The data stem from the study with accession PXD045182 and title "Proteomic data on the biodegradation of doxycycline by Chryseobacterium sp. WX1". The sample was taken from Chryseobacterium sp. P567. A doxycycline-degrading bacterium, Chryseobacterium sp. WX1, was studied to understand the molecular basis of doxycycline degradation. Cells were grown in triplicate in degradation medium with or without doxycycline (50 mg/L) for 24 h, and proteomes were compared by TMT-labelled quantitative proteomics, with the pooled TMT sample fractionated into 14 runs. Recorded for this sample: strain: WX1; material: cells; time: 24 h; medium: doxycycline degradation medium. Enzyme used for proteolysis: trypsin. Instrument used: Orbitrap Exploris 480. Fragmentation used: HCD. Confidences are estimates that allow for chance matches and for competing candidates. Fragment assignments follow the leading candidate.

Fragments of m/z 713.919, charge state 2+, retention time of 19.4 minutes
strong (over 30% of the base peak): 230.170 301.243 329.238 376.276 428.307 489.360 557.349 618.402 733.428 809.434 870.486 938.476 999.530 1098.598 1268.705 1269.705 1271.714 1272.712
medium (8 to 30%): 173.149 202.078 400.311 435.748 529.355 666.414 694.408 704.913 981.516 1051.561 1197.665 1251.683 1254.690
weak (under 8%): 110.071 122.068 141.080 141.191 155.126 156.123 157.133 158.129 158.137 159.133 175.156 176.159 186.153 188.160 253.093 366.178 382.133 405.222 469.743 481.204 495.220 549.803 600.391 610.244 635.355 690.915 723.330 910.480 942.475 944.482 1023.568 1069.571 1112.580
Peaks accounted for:
mz,ion
376.276,y1 +K(tmt)
489.360,y2 +L
618.402,y3 +E
733.428,y4 +D
870.486,y5 +H
435.748,y5++
999.530,y6 +E
1098.598,y7 +V
549.803,y7++
329.238,b1 +(tmt)-V
428.307,b2 +V
557.349,b3 +E
694.408,b4 +H
809.434,b5 +D
405.222,b5++
938.476,b6 +E
469.743,b6++
1051.561,b7 +L
600.391,y3-H2O
981.516,y6-H2O
301.243,a1
400.311,a2
529.355,a3
666.414,a4
910.480,a6
1023.568,a7
704.913,precursor-H2O++
253.093,HD internal
366.178,VEH internal
382.133,EHD internal
481.204,VEHD internal
495.220,HDEL internal
110.071,immonium H
230.170,whole tag
Proposed peptides:
#1 (tmt)-VVEHDELK(tmt) | near certain
Backbone bonds with an ion: 7 of 7 | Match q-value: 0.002